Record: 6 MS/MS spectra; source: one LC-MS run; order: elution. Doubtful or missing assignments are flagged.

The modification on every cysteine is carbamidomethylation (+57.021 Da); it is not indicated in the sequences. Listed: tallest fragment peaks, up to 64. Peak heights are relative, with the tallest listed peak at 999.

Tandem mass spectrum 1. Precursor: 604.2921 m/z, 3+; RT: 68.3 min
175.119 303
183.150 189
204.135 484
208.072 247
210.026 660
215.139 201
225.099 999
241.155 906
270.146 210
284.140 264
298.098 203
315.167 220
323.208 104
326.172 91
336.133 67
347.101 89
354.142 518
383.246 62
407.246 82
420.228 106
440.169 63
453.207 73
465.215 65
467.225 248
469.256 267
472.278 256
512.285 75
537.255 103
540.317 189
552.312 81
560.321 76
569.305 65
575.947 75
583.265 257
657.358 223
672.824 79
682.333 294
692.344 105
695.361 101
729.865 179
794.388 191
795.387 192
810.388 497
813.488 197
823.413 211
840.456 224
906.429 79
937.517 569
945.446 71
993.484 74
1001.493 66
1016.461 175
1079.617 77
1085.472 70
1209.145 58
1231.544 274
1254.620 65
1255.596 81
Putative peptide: SHELISQAQGYLEEGK with a sodium ion in place of a proton (+21.982 Da); the site is not settled
Assignment confidence: tentative
Could also be: n/a
Precursor neutral mass: 1809.854 Da
Fragment ions: 204.135 -> y2 | 225.099 -> b2 | 315.167 -> y3-18 | 336.133 -> b3-18 | 354.142 -> b3 | 467.225 -> b4 | 672.824 -> y12(2+) | 795.387 -> b7 | 945.446 -> y8 | 1016.461 -> y9 | 1231.544 -> y11

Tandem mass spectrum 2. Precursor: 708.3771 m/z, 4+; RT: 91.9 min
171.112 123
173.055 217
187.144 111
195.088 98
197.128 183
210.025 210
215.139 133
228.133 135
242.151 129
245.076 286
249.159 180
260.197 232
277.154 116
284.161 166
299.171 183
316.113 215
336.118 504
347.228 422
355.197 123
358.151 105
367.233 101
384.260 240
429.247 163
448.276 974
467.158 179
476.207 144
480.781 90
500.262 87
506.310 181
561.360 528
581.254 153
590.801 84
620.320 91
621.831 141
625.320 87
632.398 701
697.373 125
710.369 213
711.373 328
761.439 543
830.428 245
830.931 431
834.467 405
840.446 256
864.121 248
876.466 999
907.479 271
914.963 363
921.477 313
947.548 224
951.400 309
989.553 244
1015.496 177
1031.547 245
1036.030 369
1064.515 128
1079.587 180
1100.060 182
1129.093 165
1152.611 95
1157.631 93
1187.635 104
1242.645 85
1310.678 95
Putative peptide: AGLGLYGHYVRPHVGTYLDEAITSIK
Assignment confidence: confident
Could also be: n/a
Share of listed intensity explained: 54%
Precursor neutral mass: 2829.479 Da
Fragment ions: 171.112 -> internal GL | 187.144 -> internal IT-28 | 195.088 -> internal GH | 197.128 -> internal IT-18 | 215.139 -> internal IT | 228.133 -> internal GLG | 242.151 -> b3 | 245.076 -> internal DE | 249.159 -> internal LY-28 | 260.197 -> y2 | 277.154 -> internal LY | 299.171 -> b4 | 316.113 -> internal DEA | 347.228 -> y3 | 358.151 -> internal YGH | 448.276 -> y4 | 561.360 -> y5 | 632.398 -> y6 | 711.373 -> b13(2+) | 761.439 -> y7 | 830.931 -> b16-18(2+) | 876.466 -> y8 | 921.477 -> b17(2+) | 989.553 -> y9 | 1100.060 -> b20(2+) | 1152.611 -> y10 | 1187.635 -> b11 | 1242.645 -> b23(2+) | 1310.678 -> y12

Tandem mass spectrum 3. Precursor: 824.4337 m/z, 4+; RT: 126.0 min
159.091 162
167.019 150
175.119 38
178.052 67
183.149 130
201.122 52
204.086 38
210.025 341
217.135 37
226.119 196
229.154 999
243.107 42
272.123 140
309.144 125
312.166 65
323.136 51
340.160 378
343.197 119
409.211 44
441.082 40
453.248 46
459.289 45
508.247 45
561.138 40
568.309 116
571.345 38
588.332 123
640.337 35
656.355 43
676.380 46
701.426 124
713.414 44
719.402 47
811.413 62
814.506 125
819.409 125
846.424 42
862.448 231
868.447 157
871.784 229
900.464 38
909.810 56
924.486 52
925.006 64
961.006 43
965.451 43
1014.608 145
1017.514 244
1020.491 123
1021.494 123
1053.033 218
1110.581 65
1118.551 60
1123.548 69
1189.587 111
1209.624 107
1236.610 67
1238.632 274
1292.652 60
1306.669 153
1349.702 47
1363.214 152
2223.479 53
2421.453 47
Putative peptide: unassigned
Precursor neutral mass: 3293.706 Da

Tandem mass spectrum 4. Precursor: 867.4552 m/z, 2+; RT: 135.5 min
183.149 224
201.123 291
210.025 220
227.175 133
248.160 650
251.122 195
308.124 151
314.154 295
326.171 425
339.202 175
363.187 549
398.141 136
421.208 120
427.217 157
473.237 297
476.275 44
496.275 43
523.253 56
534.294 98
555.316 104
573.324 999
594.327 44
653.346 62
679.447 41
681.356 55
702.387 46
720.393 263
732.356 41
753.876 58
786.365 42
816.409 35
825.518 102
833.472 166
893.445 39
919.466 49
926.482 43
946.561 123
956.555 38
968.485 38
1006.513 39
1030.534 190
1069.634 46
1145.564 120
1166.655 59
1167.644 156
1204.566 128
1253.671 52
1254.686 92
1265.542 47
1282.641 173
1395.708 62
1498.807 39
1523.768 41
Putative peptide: PIQIHDLTYMFLSR
Assignment confidence: fairly confident
Could also be: n/a
Share of listed intensity explained: 14%
Precursor neutral mass: 1732.896 Da
Fragment ions: 183.149 -> a2 | 339.202 -> b3 | 653.346 -> y5 | 753.876 -> y12-17(2+) | 816.409 -> y6 | 1030.534 -> y8 | 1145.564 -> y9 | 1282.641 -> y10 | 1395.708 -> y11 | 1523.768 -> y12

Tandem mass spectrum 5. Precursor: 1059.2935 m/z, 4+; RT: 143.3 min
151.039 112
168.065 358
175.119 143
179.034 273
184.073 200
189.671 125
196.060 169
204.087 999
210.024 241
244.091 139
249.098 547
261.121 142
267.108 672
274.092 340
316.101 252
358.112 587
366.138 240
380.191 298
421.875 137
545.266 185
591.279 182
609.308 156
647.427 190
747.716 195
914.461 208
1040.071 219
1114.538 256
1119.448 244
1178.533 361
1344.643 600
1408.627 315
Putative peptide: EHITQTFPNINDLVKQSIFISVSVLTEGGGEM(+15.99)VEAEKR via the M+2 peak
Assignment confidence: doubtful
Could also be: EHITQTFPNIN(+0.98)DLVKQSIFISVSVLTEGGGEM(+15.99)VEAEKR via the M+1 peak [doubtful]; EHITQTFPN(+0.98)INDLVKQSIFISVSVLTEGGGEM(+15.99)VEAEKR via the M+1 peak [doubtful]
Deamidation and a 13C precursor both add about 1 Da.
Precursor neutral mass: 4233.145 Da (M+2 peak)
Fragment ions, taking the likeliest candidate: 175.119 -> y1 | 244.091 -> internal EGG | 249.098 -> b2-18 | 267.108 -> b2 | 380.191 -> b3 | 591.279 -> b5-18 | 609.308 -> b5 | 1114.538 -> y11-64 | 1178.533 -> y11 | 1344.643 -> y13-64 | 1408.627 -> y13

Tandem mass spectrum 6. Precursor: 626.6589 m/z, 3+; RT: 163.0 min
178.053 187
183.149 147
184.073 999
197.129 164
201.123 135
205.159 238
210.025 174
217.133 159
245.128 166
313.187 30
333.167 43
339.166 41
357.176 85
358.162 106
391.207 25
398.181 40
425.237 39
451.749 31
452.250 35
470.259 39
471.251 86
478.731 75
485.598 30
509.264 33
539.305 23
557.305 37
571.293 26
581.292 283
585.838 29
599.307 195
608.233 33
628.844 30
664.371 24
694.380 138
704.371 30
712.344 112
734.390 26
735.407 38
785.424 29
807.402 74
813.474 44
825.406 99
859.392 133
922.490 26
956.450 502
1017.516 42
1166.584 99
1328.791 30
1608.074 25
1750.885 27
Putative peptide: QIDIEIPIPFIAQLDM + a sodium ion in place of a proton (+21.982 Da) (site open)
Assignment confidence: tentative
Could also be: n/a
Precursor neutral mass: 1876.955 Da
Fragment ions: 313.187 -> internal IAQ | 339.166 -> b3-18 | 357.176 -> b3 | 358.162 -> internal DIE | 452.250 -> b4-18 | 470.259 -> b4 | 557.305 -> internal PFIAQ | 581.292 -> b5-18 | 599.307 -> b5 | 694.380 -> b6-18 | 859.392 -> y7 | 956.450 -> y8 | 1166.584 -> y10

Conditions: The sample analysed here came from Salmo salar. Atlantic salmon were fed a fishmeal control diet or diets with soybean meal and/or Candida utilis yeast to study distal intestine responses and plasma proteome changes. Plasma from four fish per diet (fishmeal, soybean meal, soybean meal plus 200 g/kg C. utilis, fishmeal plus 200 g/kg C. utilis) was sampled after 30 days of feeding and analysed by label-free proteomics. Sample details: material: blood plasma. The digest was prepared with trypsin. For these measurements the instrument was Q Exactive.